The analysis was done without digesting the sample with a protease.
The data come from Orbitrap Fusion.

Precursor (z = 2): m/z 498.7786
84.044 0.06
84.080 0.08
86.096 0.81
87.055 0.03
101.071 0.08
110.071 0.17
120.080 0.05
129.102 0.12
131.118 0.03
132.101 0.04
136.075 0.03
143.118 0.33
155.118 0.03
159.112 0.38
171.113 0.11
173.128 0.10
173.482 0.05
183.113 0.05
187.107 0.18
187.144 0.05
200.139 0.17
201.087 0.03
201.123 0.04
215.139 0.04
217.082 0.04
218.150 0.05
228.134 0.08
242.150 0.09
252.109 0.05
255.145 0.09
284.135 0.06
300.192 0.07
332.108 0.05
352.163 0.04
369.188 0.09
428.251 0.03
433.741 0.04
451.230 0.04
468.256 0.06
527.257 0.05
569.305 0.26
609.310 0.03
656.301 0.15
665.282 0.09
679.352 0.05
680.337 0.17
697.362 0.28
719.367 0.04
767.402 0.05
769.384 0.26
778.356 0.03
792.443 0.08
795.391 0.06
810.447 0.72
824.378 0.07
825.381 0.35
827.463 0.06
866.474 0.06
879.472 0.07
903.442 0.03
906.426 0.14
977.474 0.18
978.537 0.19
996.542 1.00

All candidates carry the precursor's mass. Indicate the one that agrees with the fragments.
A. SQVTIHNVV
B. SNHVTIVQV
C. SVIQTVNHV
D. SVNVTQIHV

It is C, SVIQTVNHV. Compare the matched b and y ions: 2 for A, 1 for B, 10 for C and 4 for D.

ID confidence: 99%
Matched peaks: 84.044 = imm(Q-NH3); 86.096 = imm(L/I); 87.055 = imm(N); 101.071 = imm(Q); 110.071 = imm(H); 159.112 = a2; 173.128 = internal-TV-CO; 183.113 = internal-TV-H2O; 187.107 = b2; 201.123 = internal-TV; 242.150 = internal-IQ; 252.109 = internal-NH; 255.145 = y2; 300.192 = b3; 352.163 = y3-NH3; 369.188 = y3; 428.251 = b4; 451.230 = y4-NH3; 468.256 = y4; 569.305 = y5; 679.352 = y6-H2O; 680.337 = y6-NH3; 697.362 = y6; 792.443 = y7-H2O; 810.447 = y7; 879.472 = b8; 996.542 = p
Likely co-fragmented peptide: NLIESGVHGA (2+), giving 228.134 = b2; 284.135 = y3; 527.257 = y6; 656.301 = y7; 769.384 = y8